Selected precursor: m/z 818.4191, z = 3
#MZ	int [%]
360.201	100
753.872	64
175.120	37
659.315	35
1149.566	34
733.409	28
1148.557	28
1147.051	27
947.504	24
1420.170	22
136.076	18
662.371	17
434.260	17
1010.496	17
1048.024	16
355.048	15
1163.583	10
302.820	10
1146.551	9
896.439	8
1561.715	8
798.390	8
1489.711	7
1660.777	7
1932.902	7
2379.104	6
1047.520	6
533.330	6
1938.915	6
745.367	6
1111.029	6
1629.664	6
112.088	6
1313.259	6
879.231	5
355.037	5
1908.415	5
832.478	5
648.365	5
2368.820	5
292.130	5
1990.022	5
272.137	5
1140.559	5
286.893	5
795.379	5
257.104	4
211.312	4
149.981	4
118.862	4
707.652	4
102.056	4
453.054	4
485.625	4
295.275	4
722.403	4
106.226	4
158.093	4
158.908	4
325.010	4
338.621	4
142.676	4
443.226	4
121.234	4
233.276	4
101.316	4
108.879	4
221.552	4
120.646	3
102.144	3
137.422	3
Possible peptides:
1. (tmtpro)-EVEAVDSEYQLARPSDANR, probability 99%
Elemental formula: C97[13C]7H166N28[15N]2O38 | Calculated mass: 2452.2155 Da | Precursor error: +8.1 ppm | Intensity explained: 55% | Bond coverage: 10 of 18 | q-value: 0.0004 | From protein: Nardilysin (Nrdc, Q8BHG1) | Location: 318-336 | Taxon: Mus musculus | Order not shown by the fragments: S7-E8, Y9-R13, P14-D16, A17-N18
Marked peaks:
imm E	102.056
imm R-NH3	112.088
imm Y	136.076
y1-NH3	158.093
y1	175.120
y2-NH3	272.137
int. YQ	292.130
y3	360.201
b1	434.260
b2	533.330
y6	659.315
b3	662.371
b4	733.409
y13++	753.872
y7-NH3	798.390
b5	832.478
y16++	896.439
b6	947.504
y18++	1010.496
b16++	1047.520
b8	1163.583
y13-NH3	1489.711

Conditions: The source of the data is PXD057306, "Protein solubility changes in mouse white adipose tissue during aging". The sample was sourced from Mus musculus. The study examines how protein solubility (the insoluble proteome) changes in mouse white adipose tissue with aging. Soluble and insoluble tissue fractions were labeled with 18-plex TMT, pooled into one mix, and analyzed as a series of basic pH reverse phase fractions. The sample: run type: fraction series; material: white adipose tissue; fraction: basic pH reverse phase fraction 12. The digest was prepared with trypsin. Measured on Q Exactive HF (HCD).